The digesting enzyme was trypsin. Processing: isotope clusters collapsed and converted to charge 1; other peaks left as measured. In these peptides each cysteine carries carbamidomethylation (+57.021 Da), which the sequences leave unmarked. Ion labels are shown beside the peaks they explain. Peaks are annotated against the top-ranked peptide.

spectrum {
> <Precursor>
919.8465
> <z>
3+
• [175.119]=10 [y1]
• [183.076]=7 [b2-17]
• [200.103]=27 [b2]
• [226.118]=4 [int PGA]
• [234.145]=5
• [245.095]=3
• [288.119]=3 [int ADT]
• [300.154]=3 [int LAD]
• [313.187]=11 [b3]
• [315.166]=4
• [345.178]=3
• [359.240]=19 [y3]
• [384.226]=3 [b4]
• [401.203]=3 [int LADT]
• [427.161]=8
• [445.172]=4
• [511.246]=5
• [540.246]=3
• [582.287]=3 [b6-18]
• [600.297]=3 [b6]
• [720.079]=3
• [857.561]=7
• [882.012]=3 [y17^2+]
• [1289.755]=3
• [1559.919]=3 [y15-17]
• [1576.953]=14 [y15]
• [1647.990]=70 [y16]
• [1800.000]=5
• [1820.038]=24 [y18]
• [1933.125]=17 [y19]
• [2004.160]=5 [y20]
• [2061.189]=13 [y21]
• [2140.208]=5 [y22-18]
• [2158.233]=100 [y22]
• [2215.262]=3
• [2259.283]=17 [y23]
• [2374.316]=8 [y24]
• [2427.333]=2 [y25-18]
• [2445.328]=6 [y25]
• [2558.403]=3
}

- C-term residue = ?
  Arginine, symbol R.

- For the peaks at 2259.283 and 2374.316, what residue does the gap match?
  The difference is 115.033, which corresponds to aspartate (D), residue mass 115.027.

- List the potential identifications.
  AQLADTPGALGDAPGVSIALRPVLDALR
Confidence in the match: 99%

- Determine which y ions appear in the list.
  y1, y3, y15, y16, y17, y18, y19, y20, y21, y22, y23, y24 and y25.

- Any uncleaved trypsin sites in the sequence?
  Zero.